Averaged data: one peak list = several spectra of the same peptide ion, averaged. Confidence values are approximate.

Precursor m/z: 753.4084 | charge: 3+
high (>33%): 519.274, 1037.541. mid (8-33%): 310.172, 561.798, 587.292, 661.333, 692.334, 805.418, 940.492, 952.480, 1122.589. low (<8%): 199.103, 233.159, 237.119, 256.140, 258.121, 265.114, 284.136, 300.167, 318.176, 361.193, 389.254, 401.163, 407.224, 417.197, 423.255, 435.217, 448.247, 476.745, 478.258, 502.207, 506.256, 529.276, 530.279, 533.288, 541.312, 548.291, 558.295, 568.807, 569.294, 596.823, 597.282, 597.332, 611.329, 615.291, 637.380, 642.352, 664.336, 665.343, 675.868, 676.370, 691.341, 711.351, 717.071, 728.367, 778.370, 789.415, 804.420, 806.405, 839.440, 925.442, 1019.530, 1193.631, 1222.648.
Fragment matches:
ion	m/z
int(PT)	199.103
a2	237.119
int(AW)	258.121
b2	265.114
int(WL)	300.167
y2	310.172
int(FLG)	318.176
int(PTSD)	401.163
a4	407.224
int(SDTL)	417.197
y3	423.255
b4	435.217
a5	478.258
int(PTSDT)	502.207
b5	506.256
y9(2+)	519.274
y10(2+)	568.807
int(PTSDTL)	615.291
y5	637.380
a6	664.336
b6	692.334
b7	805.418
y7	839.440
y8	940.492
b8	952.480
y9-H2O	1019.530
y9	1037.541
b10	1122.589
y11	1193.631
Best candidate: YTGLAWLFLGVPTSDTLLYK 99%
Modified residues: none | Molecular formula: C110H164N22O29 | Theoretical neutral mass: 2257.2035 Da | Share of listed intensity explained: 64% | Bonds covered: 14 of 19 | Stretches of unproven order: Y1-T2, G3-L4, S14-D15, T16-L17, Y19-K20

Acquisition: The sample originates from Zea mays. Fragmented by CID.